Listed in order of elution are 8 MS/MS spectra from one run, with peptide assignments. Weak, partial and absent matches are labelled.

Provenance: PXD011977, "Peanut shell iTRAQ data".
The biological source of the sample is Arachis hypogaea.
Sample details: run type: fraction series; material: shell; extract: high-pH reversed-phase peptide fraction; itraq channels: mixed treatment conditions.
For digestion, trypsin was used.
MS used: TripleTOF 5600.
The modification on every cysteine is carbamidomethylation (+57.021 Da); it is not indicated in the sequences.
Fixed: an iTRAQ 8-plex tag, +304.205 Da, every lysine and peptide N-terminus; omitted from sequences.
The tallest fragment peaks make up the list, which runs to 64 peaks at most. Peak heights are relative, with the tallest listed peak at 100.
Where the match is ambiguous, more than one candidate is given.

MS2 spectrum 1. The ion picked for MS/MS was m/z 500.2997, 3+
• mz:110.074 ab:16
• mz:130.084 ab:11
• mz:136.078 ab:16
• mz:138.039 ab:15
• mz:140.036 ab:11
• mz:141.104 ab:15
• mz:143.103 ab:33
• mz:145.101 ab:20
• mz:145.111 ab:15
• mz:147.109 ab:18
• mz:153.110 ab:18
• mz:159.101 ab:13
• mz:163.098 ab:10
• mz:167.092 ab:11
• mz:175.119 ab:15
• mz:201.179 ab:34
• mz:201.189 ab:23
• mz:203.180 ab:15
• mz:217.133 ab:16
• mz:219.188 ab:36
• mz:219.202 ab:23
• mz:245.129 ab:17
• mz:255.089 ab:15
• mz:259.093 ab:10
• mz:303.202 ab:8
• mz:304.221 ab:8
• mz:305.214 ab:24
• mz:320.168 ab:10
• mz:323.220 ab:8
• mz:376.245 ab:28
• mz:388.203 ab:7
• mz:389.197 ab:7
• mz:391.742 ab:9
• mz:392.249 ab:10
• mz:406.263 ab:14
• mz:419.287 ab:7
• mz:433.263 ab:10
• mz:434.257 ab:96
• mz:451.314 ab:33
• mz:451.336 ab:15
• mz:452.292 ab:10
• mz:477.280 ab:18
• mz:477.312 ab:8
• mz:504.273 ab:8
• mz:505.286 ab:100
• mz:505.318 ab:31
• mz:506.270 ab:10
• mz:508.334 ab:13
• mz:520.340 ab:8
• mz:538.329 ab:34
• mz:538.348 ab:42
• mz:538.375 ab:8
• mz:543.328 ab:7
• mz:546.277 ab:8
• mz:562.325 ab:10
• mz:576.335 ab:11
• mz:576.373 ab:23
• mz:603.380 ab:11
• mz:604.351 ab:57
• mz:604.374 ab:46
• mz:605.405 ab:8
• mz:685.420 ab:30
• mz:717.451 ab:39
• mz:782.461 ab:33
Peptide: EAVLPFSK
Match probability: 0.95
Explained peaks:
• mz:110.074 ab:16 ?
• mz:130.084 ab:11 ?
• mz:136.078 ab:16 ?
• mz:138.039 ab:15 ?
• mz:140.036 ab:11 ?
• mz:141.104 ab:15 ?
• mz:143.103 ab:33 ?
• mz:145.101 ab:20 ?
• mz:145.111 ab:15 ?
• mz:147.109 ab:18 ?
• mz:153.110 ab:18 ?
• mz:159.101 ab:13 ?
• mz:163.098 ab:10 ?
• mz:167.092 ab:11 ?
• mz:175.119 ab:15 ?
• mz:201.179 ab:34 ?
• mz:201.189 ab:23 ?
• mz:203.180 ab:15 ?
• mz:217.133 ab:16 ?
• mz:219.188 ab:36 ?
• mz:219.202 ab:23 ?
• mz:245.129 ab:17 ?
• mz:255.089 ab:15 ?
• mz:259.093 ab:10 ?
• mz:303.202 ab:8 ?
• mz:304.221 ab:8 ?
• mz:305.214 ab:24 intact tag
• mz:320.168 ab:10 ?
• mz:323.220 ab:8 ?
• mz:376.245 ab:28 ?
• mz:388.203 ab:7 ?
• mz:389.197 ab:7 ?
• mz:391.742 ab:9 y4++
• mz:392.249 ab:10 ?
• mz:406.263 ab:14 a1
• mz:419.287 ab:7 ?
• mz:433.263 ab:10 ?
• mz:434.257 ab:96 b1
• mz:451.314 ab:33 y1
• mz:451.336 ab:15 ?
• mz:452.292 ab:10 ?
• mz:477.280 ab:18 ?
• mz:477.312 ab:8 ?
• mz:504.273 ab:8 ?
• mz:505.286 ab:100 b2
• mz:505.318 ab:31 ?
• mz:506.270 ab:10 ?
• mz:508.334 ab:13 ?
• mz:520.340 ab:8 y2-H2O
• mz:538.329 ab:34 ?
• mz:538.348 ab:42 y2
• mz:538.375 ab:8 ?
• mz:543.328 ab:7 ?
• mz:546.277 ab:8 ?
• mz:562.325 ab:10 ?
• mz:576.335 ab:11 ?
• mz:576.373 ab:23 a3
• mz:603.380 ab:11 ?
• mz:604.351 ab:57 b3
• mz:604.374 ab:46 ?
• mz:605.405 ab:8 ?
• mz:685.420 ab:30 y3
• mz:717.451 ab:39 b4
• mz:782.461 ab:33 y4

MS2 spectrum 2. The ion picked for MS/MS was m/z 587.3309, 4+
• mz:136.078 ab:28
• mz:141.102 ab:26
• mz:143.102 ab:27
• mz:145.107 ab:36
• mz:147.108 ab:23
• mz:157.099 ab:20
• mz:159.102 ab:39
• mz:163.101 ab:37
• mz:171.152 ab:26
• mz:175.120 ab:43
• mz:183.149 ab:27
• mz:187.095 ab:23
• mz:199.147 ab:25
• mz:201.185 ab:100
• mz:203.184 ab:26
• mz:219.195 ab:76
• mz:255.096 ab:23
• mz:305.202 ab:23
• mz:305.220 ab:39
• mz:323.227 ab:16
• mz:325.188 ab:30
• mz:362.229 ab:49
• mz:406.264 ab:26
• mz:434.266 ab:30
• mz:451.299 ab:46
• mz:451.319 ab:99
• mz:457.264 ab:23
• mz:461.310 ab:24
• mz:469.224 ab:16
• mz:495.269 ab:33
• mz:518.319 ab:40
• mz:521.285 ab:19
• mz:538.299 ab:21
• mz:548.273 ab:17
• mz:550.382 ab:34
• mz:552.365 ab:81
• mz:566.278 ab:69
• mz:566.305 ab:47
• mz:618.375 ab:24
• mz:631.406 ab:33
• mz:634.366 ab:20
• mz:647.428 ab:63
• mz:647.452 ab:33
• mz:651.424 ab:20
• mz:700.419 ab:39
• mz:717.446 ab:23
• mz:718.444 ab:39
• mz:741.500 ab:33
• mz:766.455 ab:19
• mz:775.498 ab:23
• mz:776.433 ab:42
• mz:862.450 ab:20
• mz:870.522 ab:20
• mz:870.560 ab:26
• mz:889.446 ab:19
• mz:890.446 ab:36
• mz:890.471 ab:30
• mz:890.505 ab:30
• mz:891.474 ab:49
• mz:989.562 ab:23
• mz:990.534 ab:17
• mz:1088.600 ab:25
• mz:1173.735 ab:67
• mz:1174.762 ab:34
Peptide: TCPLNVVVVGGNGQPVK
Match probability: 0.95
Explained peaks:
• mz:136.078 ab:28 ?
• mz:141.102 ab:26 ?
• mz:143.102 ab:27 ?
• mz:145.107 ab:36 ?
• mz:147.108 ab:23 ?
• mz:157.099 ab:20 ?
• mz:159.102 ab:39 ?
• mz:163.101 ab:37 ?
• mz:171.152 ab:26 ?
• mz:175.120 ab:43 ?
• mz:183.149 ab:27 ?
• mz:187.095 ab:23 ?
• mz:199.147 ab:25 ?
• mz:201.185 ab:100 ?
• mz:203.184 ab:26 ?
• mz:219.195 ab:76 ?
• mz:255.096 ab:23 ?
• mz:305.202 ab:23 ?
• mz:305.220 ab:39 ?
• mz:323.227 ab:16 ?
• mz:325.188 ab:30 ?
• mz:362.229 ab:49 ?
• mz:406.264 ab:26 b1
• mz:434.266 ab:30 ?
• mz:451.299 ab:46 ?
• mz:451.319 ab:99 y1
• mz:457.264 ab:23 ?
• mz:461.310 ab:24 ?
• mz:469.224 ab:16 ?
• mz:495.269 ab:33 ?
• mz:518.319 ab:40 ?
• mz:521.285 ab:19 ?
• mz:538.299 ab:21 a2
• mz:548.273 ab:17 b2-H2O
• mz:550.382 ab:34 y2
• mz:552.365 ab:81 ?
• mz:566.278 ab:69 ?
• mz:566.305 ab:47 ?
• mz:618.375 ab:24 ?
• mz:631.406 ab:33 ?
• mz:634.366 ab:20 ?
• mz:647.428 ab:63 y3
• mz:647.452 ab:33 ?
• mz:651.424 ab:20 ?
• mz:700.419 ab:39 ?
• mz:717.446 ab:23 ?
• mz:718.444 ab:39 ?
• mz:741.500 ab:33 ?
• mz:766.455 ab:19 ?
• mz:775.498 ab:23 y4
• mz:776.433 ab:42 b4
• mz:862.450 ab:20 ?
• mz:870.522 ab:20 ?
• mz:870.560 ab:26 ?
• mz:889.446 ab:19 ?
• mz:890.446 ab:36 ?
• mz:890.471 ab:30 b5
• mz:890.505 ab:30 ?
• mz:891.474 ab:49 ?
• mz:989.562 ab:23 ?
• mz:990.534 ab:17 ?
• mz:1088.600 ab:25 b7
• mz:1173.735 ab:67 ?
• mz:1174.762 ab:34 ?

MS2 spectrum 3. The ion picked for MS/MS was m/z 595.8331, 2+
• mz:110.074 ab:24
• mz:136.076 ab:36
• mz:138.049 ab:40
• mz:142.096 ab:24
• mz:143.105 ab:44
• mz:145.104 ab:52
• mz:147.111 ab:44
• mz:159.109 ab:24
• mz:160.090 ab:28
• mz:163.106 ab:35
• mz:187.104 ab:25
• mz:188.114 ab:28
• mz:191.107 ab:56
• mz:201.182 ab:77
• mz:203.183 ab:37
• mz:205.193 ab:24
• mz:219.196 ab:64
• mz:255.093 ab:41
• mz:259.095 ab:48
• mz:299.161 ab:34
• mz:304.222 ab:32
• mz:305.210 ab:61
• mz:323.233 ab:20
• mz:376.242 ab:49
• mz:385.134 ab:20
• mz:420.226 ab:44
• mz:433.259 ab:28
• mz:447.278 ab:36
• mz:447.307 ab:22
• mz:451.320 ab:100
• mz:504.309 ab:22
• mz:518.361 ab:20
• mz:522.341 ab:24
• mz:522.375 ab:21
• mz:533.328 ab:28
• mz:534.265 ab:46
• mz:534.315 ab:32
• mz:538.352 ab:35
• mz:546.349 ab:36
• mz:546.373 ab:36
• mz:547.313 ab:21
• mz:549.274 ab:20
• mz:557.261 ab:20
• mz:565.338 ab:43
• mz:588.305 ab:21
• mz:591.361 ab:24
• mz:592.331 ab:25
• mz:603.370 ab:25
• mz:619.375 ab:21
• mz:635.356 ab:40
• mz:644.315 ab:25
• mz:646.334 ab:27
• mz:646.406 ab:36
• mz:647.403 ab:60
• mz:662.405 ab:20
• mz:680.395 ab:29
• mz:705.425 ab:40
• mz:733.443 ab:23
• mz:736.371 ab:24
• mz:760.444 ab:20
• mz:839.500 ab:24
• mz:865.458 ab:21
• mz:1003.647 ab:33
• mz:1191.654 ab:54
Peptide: unidentified

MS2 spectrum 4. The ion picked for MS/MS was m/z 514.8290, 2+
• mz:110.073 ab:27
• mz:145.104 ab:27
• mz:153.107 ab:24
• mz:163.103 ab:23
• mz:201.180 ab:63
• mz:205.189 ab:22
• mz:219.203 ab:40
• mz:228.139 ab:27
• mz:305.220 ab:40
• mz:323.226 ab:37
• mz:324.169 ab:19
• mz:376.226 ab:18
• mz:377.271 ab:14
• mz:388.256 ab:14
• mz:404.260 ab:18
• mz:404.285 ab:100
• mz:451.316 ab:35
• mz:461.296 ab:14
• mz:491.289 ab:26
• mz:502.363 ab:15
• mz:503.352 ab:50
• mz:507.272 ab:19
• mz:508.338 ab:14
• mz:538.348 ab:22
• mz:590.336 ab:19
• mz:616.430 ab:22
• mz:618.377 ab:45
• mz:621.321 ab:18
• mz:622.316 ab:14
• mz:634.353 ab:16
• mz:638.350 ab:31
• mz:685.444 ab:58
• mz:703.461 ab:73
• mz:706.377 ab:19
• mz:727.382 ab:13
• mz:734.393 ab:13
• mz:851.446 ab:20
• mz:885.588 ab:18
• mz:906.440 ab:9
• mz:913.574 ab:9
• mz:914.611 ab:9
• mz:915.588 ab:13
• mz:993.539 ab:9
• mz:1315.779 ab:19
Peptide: no reliable match

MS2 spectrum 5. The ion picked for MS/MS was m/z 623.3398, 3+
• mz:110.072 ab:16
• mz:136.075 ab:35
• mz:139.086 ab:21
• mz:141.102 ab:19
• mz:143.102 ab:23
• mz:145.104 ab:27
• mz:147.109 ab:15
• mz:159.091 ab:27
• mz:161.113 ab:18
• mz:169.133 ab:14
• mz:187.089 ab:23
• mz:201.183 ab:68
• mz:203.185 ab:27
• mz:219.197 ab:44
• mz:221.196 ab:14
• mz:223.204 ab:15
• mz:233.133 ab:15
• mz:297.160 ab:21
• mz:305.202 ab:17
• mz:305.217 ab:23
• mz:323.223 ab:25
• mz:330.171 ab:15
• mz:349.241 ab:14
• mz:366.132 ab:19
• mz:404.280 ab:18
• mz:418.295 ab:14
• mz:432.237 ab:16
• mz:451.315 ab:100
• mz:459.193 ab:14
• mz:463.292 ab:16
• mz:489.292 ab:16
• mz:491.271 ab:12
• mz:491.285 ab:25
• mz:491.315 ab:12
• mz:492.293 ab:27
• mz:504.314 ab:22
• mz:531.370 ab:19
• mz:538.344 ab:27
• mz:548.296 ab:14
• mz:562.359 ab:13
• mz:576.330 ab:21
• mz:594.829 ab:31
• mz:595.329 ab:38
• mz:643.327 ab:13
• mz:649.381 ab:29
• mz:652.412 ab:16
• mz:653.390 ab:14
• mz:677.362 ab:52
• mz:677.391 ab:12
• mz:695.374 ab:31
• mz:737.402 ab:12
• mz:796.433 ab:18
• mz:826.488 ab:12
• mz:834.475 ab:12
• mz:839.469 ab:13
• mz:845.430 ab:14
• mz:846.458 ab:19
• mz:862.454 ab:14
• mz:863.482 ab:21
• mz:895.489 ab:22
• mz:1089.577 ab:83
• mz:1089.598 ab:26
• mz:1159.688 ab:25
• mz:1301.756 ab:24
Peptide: WWPAQVTDEK
Match probability: 0.80
Explained peaks:
• mz:110.072 ab:16 ?
• mz:136.075 ab:35 ?
• mz:139.086 ab:21 ?
• mz:141.102 ab:19 ?
• mz:143.102 ab:23 ?
• mz:145.104 ab:27 ?
• mz:147.109 ab:15 ?
• mz:159.091 ab:27 imm(W)
• mz:161.113 ab:18 ?
• mz:169.133 ab:14 ?
• mz:187.089 ab:23 ?
• mz:201.183 ab:68 ?
• mz:203.185 ab:27 ?
• mz:219.197 ab:44 ?
• mz:221.196 ab:14 ?
• mz:223.204 ab:15 ?
• mz:233.133 ab:15 ?
• mz:297.160 ab:21 ?
• mz:305.202 ab:17 ?
• mz:305.217 ab:23 ?
• mz:323.223 ab:25 ?
• mz:330.171 ab:15 ?
• mz:349.241 ab:14 ?
• mz:366.132 ab:19 ?
• mz:404.280 ab:18 ?
• mz:418.295 ab:14 ?
• mz:432.237 ab:16 ?
• mz:451.315 ab:100 y1
• mz:459.193 ab:14 ?
• mz:463.292 ab:16 a1
• mz:489.292 ab:16 ?
• mz:491.271 ab:12 ?
• mz:491.285 ab:25 b1
• mz:491.315 ab:12 ?
• mz:492.293 ab:27 ?
• mz:504.314 ab:22 ?
• mz:531.370 ab:19 ?
• mz:538.344 ab:27 ?
• mz:548.296 ab:14 ?
• mz:562.359 ab:13 ?
• mz:576.330 ab:21 ?
• mz:594.829 ab:31 ?
• mz:595.329 ab:38 ?
• mz:643.327 ab:13 ?
• mz:649.381 ab:29 a2
• mz:652.412 ab:16 ?
• mz:653.390 ab:14 ?
• mz:677.362 ab:52 b2
• mz:677.391 ab:12 ?
• mz:695.374 ab:31 y3
• mz:737.402 ab:12 ?
• mz:796.433 ab:18 y4
• mz:826.488 ab:12 ?
• mz:834.475 ab:12 ?
• mz:839.469 ab:13 ?
• mz:845.430 ab:14 ?
• mz:846.458 ab:19 ?
• mz:862.454 ab:14 ?
• mz:863.482 ab:21 ?
• mz:895.489 ab:22 y5
• mz:1089.577 ab:83 ?
• mz:1089.598 ab:26 ?
• mz:1159.688 ab:25 ?
• mz:1301.756 ab:24 ?

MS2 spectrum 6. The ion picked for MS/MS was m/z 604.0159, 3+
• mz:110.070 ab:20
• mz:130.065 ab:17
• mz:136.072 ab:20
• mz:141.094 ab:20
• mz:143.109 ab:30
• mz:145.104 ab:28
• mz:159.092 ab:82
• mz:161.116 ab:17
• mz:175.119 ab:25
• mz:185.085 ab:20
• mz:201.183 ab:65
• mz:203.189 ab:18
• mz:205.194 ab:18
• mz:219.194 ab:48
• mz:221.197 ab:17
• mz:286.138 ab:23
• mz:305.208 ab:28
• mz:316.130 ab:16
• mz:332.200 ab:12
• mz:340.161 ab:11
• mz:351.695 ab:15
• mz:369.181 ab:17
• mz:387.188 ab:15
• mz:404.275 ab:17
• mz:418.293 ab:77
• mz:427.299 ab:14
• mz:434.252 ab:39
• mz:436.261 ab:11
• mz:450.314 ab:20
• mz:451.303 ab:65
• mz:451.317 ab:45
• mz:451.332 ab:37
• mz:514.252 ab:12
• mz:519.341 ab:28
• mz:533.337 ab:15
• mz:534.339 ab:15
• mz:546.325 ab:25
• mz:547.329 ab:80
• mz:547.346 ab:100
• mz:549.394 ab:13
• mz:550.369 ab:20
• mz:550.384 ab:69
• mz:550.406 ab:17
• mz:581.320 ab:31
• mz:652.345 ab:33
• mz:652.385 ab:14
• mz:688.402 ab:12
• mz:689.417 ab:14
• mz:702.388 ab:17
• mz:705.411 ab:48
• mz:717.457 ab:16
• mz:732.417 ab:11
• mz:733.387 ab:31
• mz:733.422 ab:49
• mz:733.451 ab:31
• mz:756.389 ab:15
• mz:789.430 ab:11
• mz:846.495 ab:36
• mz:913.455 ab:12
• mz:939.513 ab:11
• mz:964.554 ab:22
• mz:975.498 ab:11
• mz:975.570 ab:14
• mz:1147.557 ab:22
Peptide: no peptide assigned

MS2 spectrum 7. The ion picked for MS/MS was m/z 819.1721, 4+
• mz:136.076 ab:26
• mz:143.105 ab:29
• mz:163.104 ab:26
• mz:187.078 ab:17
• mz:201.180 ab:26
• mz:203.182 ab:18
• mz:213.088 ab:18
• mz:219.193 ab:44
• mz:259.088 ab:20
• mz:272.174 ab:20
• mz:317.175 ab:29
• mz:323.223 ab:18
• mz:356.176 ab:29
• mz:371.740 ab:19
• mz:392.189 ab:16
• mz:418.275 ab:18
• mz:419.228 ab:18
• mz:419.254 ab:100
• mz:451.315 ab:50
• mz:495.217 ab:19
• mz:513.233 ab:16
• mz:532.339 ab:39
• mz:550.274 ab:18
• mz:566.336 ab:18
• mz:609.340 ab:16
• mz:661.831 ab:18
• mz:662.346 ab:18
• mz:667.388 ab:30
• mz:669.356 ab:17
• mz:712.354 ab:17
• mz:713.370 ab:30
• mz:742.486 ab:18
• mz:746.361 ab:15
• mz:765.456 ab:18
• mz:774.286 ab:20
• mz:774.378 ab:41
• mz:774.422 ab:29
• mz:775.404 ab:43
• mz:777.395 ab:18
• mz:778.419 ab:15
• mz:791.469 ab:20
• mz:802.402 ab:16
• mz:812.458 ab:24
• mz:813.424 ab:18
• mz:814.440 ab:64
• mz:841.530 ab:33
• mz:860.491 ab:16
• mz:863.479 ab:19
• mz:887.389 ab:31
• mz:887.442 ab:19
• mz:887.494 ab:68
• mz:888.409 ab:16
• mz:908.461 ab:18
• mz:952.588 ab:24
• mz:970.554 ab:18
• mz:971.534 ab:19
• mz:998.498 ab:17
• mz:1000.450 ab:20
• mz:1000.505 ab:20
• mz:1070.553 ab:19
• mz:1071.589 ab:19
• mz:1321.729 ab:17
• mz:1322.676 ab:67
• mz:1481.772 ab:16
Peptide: AIGVPEFDEYFRREHVVDEETK
Match probability: 0.55
Explained peaks:
• mz:136.076 ab:26 imm(Y)
• mz:143.105 ab:29 ?
• mz:163.104 ab:26 ?
• mz:187.078 ab:17 ?
• mz:201.180 ab:26 ?
• mz:203.182 ab:18 ?
• mz:213.088 ab:18 ?
• mz:219.193 ab:44 ?
• mz:259.088 ab:20 ?
• mz:272.174 ab:20 ?
• mz:317.175 ab:29 ?
• mz:323.223 ab:18 ?
• mz:356.176 ab:29 ?
• mz:371.740 ab:19 ?
• mz:392.189 ab:16 ?
• mz:418.275 ab:18 ?
• mz:419.228 ab:18 ?
• mz:419.254 ab:100 ?
• mz:451.315 ab:50 y1
• mz:495.217 ab:19 ?
• mz:513.233 ab:16 ?
• mz:532.339 ab:39 ?
• mz:550.274 ab:18 ?
• mz:566.336 ab:18 ?
• mz:609.340 ab:16 ?
• mz:661.831 ab:18 ?
• mz:662.346 ab:18 ?
• mz:667.388 ab:30 ?
• mz:669.356 ab:17 ?
• mz:712.354 ab:17 ?
• mz:713.370 ab:30 ?
• mz:742.486 ab:18 b5
• mz:746.361 ab:15 ?
• mz:765.456 ab:18 ?
• mz:774.286 ab:20 ?
• mz:774.378 ab:41 ?
• mz:774.422 ab:29 ?
• mz:775.404 ab:43 ?
• mz:777.395 ab:18 ?
• mz:778.419 ab:15 ?
• mz:791.469 ab:20 ?
• mz:802.402 ab:16 ?
• mz:812.458 ab:24 ?
• mz:813.424 ab:18 ?
• mz:814.440 ab:64 ?
• mz:841.530 ab:33 ?
• mz:860.491 ab:16 ?
• mz:863.479 ab:19 ?
• mz:887.389 ab:31 ?
• mz:887.442 ab:19 ?
• mz:887.494 ab:68 ?
• mz:888.409 ab:16 ?
• mz:908.461 ab:18 y5-NH3
• mz:952.588 ab:24 ?
• mz:970.554 ab:18 ?
• mz:971.534 ab:19 ?
• mz:998.498 ab:17 b14-H2O++
• mz:1000.450 ab:20 ?
• mz:1000.505 ab:20 ?
• mz:1070.553 ab:19 ?
• mz:1071.589 ab:19 ?
• mz:1321.729 ab:17 ?
• mz:1322.676 ab:67 ?
• mz:1481.772 ab:16 ?

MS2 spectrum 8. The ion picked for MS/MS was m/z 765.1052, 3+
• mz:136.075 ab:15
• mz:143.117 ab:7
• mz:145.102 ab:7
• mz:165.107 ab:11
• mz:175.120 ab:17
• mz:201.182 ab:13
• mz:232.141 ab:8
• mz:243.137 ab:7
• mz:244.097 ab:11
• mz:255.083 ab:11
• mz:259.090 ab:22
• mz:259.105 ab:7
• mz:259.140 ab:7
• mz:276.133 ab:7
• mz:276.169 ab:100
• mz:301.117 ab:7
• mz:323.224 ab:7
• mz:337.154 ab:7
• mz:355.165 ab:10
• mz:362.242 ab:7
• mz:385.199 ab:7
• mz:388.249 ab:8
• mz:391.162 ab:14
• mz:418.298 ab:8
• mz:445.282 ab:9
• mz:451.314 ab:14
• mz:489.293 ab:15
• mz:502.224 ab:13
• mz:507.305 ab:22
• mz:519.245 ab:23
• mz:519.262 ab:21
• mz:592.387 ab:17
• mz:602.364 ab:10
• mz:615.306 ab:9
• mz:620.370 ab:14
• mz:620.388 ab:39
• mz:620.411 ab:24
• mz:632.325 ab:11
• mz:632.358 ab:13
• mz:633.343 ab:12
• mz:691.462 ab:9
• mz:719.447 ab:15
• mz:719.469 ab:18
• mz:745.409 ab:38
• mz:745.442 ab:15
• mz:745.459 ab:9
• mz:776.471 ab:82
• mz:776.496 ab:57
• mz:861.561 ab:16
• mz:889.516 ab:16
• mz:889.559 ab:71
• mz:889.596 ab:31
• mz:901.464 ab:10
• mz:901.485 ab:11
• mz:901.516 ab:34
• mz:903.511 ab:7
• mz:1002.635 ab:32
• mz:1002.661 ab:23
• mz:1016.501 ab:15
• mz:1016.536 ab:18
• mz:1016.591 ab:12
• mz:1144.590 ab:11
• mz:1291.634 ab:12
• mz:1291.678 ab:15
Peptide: ALSLSLTLSVSELRALCR
Match probability: 0.40
Explained peaks:
• mz:136.075 ab:15 ?
• mz:143.117 ab:7 ?
• mz:145.102 ab:7 ?
• mz:165.107 ab:11 ?
• mz:175.120 ab:17 y1
• mz:201.182 ab:13 ?
• mz:232.141 ab:8 ?
• mz:243.137 ab:7 ?
• mz:244.097 ab:11 ?
• mz:255.083 ab:11 ?
• mz:259.090 ab:22 ?
• mz:259.105 ab:7 ?
• mz:259.140 ab:7 ?
• mz:276.133 ab:7 ?
• mz:276.169 ab:100 ?
• mz:301.117 ab:7 ?
• mz:323.224 ab:7 ?
• mz:337.154 ab:7 ?
• mz:355.165 ab:10 ?
• mz:362.242 ab:7 ?
• mz:385.199 ab:7 ?
• mz:388.249 ab:8 ?
• mz:391.162 ab:14 ?
• mz:418.298 ab:8 ?
• mz:445.282 ab:9 ?
• mz:451.314 ab:14 ?
• mz:489.293 ab:15 ?
• mz:502.224 ab:13 ?
• mz:507.305 ab:22 ?
• mz:519.245 ab:23 ?
• mz:519.262 ab:21 y4
• mz:592.387 ab:17 ?
• mz:602.364 ab:10 ?
• mz:615.306 ab:9 ?
• mz:620.370 ab:14 ?
• mz:620.388 ab:39 ?
• mz:620.411 ab:24 ?
• mz:632.325 ab:11 ?
• mz:632.358 ab:13 ?
• mz:633.343 ab:12 ?
• mz:691.462 ab:9 ?
• mz:719.447 ab:15 ?
• mz:719.469 ab:18 ?
• mz:745.409 ab:38 ?
• mz:745.442 ab:15 ?
• mz:745.459 ab:9 ?
• mz:776.471 ab:82 b5
• mz:776.496 ab:57 ?
• mz:861.561 ab:16 ?
• mz:889.516 ab:16 ?
• mz:889.559 ab:71 b6
• mz:889.596 ab:31 ?
• mz:901.464 ab:10 ?
• mz:901.485 ab:11 ?
• mz:901.516 ab:34 ?
• mz:903.511 ab:7 ?
• mz:1002.635 ab:32 ?
• mz:1002.661 ab:23 ?
• mz:1016.501 ab:15 ?
• mz:1016.536 ab:18 ?
• mz:1016.591 ab:12 ?
• mz:1144.590 ab:11 ?
• mz:1291.634 ab:12 ?
• mz:1291.678 ab:15 ?